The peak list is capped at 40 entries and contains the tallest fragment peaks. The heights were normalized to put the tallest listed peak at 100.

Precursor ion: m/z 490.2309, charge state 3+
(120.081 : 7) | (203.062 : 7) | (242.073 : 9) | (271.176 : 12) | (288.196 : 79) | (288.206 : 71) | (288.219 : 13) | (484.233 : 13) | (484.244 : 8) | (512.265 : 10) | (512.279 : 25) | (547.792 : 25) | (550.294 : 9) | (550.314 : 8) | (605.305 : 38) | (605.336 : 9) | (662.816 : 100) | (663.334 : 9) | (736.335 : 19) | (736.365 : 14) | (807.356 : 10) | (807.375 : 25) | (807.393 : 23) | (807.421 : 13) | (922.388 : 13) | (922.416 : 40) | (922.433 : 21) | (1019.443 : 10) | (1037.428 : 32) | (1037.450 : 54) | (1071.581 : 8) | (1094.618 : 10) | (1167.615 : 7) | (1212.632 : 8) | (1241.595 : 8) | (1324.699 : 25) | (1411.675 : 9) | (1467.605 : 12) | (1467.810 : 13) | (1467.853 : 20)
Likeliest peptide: GSDDATCRLFDLR 99%
Modifications: none | Elemental formula: C60H97N19O22S | Precursor error: -4.6 ppm | Share of listed intensity explained: 39% | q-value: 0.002
Annotation: 120.081 immonium F, 242.073 b3-H2O, 271.176 y2-NH3, 288.206 y2, 484.233 prec-H2O+++, 512.279 y8++, 547.792 y9++, 550.294 y4, 605.305 y10++, 662.816 y11++, 1094.618 y9, 1411.675 y12

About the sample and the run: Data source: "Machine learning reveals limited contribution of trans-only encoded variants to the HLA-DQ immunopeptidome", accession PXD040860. Taxon: Homo sapiens. Recorded for this sample: run type: fraction series; strain: IHW09060; material: HLA-homozygous B lymphoblastoid cells; medium: RPMI with 15% fetal bovine serum and sodium pyruvate; extract: HLA-DQ-bound peptides (SPVL3 antibody affinity eluate); fraction: RP-HPLC fraction 22. Digestion enzyme: none used. Instrument used: TripleTOF 5600.